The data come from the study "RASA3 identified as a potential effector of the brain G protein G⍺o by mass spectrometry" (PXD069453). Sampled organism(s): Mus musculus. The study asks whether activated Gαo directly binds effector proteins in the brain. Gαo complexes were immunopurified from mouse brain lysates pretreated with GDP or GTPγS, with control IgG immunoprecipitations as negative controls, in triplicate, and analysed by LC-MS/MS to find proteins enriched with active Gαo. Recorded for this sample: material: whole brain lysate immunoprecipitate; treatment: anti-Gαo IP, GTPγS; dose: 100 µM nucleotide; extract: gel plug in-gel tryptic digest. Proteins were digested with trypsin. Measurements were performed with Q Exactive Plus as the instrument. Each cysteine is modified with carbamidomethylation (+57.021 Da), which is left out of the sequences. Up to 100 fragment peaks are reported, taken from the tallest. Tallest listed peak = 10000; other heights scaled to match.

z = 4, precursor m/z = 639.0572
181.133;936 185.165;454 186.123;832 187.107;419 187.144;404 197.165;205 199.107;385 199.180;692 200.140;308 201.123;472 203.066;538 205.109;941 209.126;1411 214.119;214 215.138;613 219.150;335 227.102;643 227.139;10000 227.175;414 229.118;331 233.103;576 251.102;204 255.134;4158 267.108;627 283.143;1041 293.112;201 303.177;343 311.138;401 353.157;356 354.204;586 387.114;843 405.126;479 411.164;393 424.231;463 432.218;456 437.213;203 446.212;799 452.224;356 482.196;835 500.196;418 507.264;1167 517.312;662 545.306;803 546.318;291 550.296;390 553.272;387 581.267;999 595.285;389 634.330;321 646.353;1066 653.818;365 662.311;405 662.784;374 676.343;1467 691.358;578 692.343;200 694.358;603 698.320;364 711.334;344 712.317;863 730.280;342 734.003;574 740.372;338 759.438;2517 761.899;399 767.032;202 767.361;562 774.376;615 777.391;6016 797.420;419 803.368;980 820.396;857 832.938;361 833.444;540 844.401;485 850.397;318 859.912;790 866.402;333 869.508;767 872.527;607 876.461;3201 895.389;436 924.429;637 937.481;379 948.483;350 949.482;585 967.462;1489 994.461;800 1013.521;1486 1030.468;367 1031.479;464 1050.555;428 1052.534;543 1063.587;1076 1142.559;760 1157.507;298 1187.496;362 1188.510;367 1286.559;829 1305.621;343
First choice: (+26)-EVVAGSHELGQDYEHVTMLQER (confidence 0.90)
Mods: an acetaldehyde adduct on the N-terminus | Error: +1.2 ppm | Matched intensity: 46% | Backbone bonds with an ion: 14 of 21 | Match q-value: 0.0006 | Organism: Mus musculus | Neutral mass: 2552.200 Da | Order taken from the database: E1-V2, A4-S6, G10-D12, Q20-R22
Annotation:
y3 +QER 432.22
y4 +L 545.31
y5 +M 676.34
y6 +T 777.39
y7 +V 876.46
y8 +H 1013.52
y8^2+ 507.26
y9 +E 1142.56
y10 +Y 1305.62
y13^2+ +GQD 803.37
y14^2+ +L 859.91
y15^2+ +E 924.43
y16^3+ +H 662.31
y19^3+ +AGS 734.00
y20^3+ +V 767.03
b2 +(+26)-EV 255.13
b3 +V 354.20
b9 948.48
a2 227.14
int. VT 201.12
int. HE 267.11
int. YE 293.11
int. AGSH 353.16
int. GSHE 411.16
int. HELG 437.21